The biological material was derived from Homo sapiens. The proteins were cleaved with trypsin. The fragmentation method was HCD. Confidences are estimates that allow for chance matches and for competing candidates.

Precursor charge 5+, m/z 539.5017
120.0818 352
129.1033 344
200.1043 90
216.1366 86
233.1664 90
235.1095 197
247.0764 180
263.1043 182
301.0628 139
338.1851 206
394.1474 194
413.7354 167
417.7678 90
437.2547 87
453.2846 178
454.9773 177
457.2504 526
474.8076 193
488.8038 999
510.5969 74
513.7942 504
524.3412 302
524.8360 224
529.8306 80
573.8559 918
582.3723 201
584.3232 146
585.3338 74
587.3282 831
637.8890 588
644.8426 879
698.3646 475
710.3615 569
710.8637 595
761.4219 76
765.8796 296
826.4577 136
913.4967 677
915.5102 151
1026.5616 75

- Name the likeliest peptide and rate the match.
  KEVKIHVAAVAQMDFISKNFVYR
Match confidence: 0.99
Alternative assignments: none in contention

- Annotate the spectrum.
  - 120.0818: F immonium
- 200.1043: int(AQ)
- 216.1366: int(SK)
- 235.1095: int(DF-CO)
- 247.0764: int(MD)
- 263.1043: int(DF)
- 338.1851: y2
- 394.1474: int(MDF)
- 413.7354: y6(2+)
- 417.7678: b7(2+)
- 437.2547: y3
- 453.2846: b8(2+)
- 457.2504: y7(2+)
- 488.8038: b9(2+)
- 513.7942: y8(2+)
- 529.8306: b10-NH3(2+)
- 573.8559: b11(2+)
- 584.3232: y4
- 587.3282: y9(2+)
- 637.8890: b12(2+)
- 644.8426: y10(2+)
- 698.3646: y5
- 710.3615: y11(2+)
- 710.8637: y11(2+) iso1
- 765.8796: y12-NH3(2+)
- 826.4577: y6
- 913.4967: y7

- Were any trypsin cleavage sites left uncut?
  3, after K1, K4 and K18.

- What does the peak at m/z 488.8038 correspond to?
  m/z 488.8038 is labelled b9(2+), which refers to the first 9 residues (KEVKIHVAA), charge 2+.